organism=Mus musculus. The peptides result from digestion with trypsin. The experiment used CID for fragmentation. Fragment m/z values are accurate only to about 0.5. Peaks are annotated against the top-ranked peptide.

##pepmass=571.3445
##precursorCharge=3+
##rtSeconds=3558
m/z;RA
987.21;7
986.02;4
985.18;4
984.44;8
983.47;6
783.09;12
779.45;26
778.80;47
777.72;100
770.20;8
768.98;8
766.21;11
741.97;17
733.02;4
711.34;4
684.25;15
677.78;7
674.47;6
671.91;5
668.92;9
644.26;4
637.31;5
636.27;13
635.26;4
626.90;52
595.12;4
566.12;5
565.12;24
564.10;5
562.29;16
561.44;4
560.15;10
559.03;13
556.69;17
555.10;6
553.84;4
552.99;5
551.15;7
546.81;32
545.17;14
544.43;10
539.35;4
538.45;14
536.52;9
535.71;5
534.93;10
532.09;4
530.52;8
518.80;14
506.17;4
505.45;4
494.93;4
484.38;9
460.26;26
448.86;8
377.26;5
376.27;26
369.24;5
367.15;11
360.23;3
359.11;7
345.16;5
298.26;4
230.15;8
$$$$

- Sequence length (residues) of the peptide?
  9 residues long.

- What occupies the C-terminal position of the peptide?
  K, that is, lysine.

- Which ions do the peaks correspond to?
  345.16 → b1
376.27 → y1
377.26 → y1 M+1
460.26 → b2
484.38 → y4++
534.93 → y5++
626.90 → y7++
644.26 → b4
668.92 → b8++
684.25 → y8++

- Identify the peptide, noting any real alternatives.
  [TMT6plex]-DDAITAYK[TMT6plex]K[TMT6plex] (0.99)